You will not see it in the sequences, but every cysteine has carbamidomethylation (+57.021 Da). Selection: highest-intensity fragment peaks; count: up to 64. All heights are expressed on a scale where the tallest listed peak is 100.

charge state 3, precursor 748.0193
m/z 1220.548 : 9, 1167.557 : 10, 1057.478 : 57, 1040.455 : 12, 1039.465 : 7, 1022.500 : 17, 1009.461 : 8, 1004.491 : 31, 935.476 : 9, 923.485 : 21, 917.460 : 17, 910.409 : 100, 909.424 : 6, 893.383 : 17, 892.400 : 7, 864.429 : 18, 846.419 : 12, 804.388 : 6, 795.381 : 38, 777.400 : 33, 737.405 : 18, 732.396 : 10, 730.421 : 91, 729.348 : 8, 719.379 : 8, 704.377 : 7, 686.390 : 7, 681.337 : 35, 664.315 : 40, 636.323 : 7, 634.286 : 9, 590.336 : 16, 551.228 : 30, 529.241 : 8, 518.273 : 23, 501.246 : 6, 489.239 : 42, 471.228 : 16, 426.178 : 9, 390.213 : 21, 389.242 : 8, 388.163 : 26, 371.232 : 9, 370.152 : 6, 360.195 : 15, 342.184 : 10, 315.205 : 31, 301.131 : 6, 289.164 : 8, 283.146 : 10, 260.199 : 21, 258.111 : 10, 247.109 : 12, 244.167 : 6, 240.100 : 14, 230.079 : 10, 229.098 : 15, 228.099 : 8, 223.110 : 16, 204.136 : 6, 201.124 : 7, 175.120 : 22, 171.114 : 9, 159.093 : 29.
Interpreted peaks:
175.120  y1+ +R
289.164  y2+ +N
390.213  y3+ +T
518.273  y4+ +Q
681.337  y5+ +Y
795.381  y6+ +N
910.409  y7+ +N(deam)
1057.478  y8+ +F
529.241  y8++
1220.548  y9+ +Y
846.419  y14++
388.163  b3+ +SYH
551.228  b4+ +Y
664.315  b5+ +L
777.400  b6+ +L
864.429  b7+ +S
935.476  b8+ +A
1022.500  b9+ +S
501.246  y4-NH3+
892.400  y7-H2O+
893.383  y7-NH3+
1039.465  y8-H2O+
1040.455  y8-NH3+
370.152  b3-H2O+
917.460  b8-H2O+
1004.491  b9-H2O+
1167.557  b10-H2O+
223.110  a2+
636.323  a5+
201.124  LS internal
230.079  N(deam)N internal
301.131  YH internal
Call: SYHYLLSASYFN(deam)NYQTNR
Probability: 98%
Other candidates: -
Calculated mass: 2241.0127 Da
Mass error: +10.4 ppm
Matched intensity: 57%
Backbone bonds with an ion: 15 of 17
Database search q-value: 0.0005

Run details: Organism: Bombyx mori. The proteins underwent trypsin digestion. Note that the data were acquired on Orbitrap Exploris 480 with HCD fragmentation.